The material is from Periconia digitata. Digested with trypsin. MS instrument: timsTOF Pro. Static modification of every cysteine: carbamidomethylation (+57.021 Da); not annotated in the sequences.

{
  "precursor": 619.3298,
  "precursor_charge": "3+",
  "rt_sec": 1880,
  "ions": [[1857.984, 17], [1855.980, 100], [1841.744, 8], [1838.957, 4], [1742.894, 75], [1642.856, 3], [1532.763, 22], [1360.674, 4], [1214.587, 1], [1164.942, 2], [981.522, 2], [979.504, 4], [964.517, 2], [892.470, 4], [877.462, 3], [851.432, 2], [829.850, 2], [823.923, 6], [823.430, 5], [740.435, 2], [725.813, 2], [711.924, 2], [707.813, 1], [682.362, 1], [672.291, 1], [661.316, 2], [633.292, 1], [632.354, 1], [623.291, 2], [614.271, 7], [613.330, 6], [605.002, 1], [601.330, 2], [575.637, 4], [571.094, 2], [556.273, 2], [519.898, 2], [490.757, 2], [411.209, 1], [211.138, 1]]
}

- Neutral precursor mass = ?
  The neutral mass is 1854.968 Da, from (m/z − 1.00728) × 3.

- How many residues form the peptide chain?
  Residues: 17.

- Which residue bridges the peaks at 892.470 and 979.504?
  They sit 87.034 apart, and that matches serine (S) (residue mass 87.032).

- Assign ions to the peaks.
  632.354 is y6, 892.470 is y8 +PY, 979.504 is y9 +S, 1360.674 is y12 +PFH, 1532.763 is y14 +TA, 823.430 is y15^2 +I, 1742.894 is y16 +P, 740.435 is b7, 964.517 is b9 +HS, 613.330 is prec-H2O^3, 1855.980 is prec

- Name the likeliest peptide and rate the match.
    LPITAPFHSPYLAEATK	almost certain

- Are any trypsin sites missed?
  None were missed.